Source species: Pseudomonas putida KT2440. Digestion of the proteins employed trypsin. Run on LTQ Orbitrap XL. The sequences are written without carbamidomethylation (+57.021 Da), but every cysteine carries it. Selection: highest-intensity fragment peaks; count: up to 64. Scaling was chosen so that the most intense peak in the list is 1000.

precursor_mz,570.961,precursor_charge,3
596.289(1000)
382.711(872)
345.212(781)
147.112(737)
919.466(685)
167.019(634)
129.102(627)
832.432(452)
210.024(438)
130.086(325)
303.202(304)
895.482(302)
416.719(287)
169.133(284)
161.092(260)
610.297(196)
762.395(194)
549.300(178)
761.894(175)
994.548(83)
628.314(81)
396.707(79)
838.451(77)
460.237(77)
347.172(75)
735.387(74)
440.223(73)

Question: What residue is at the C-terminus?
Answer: Lysine, symbol K.

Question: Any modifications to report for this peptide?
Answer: No, none.

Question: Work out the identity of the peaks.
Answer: y1 = 147.112; y3 = 345.212; y5 = 549.300; y6 = 735.387; y7 = 832.432; y7(2+) = 416.719; y8 = 919.466; y8(2+) = 460.237; y14(2+) = 761.894; b6 = 596.289; b7(2+) = 347.172; b8(2+) = 396.707; b9(2+) = 440.223; b12(2+) = 610.297; y1-H2O = 129.102; y1-NH3 = 130.086; a2 = 161.092; y14(2+) isotope = 762.395

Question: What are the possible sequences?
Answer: TSGGRHPVSPWGFPTK
Probability: 0.99

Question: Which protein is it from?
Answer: Large ribosomal subunit protein uL2 (rplB, Q88QN2), residues 240 to 255.

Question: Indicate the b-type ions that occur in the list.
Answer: b6, b7, b8, b9 and b12.

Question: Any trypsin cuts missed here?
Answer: 1 in total, after R5.

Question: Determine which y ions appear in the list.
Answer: y1, y3, y5, y6, y7, y8 and y14.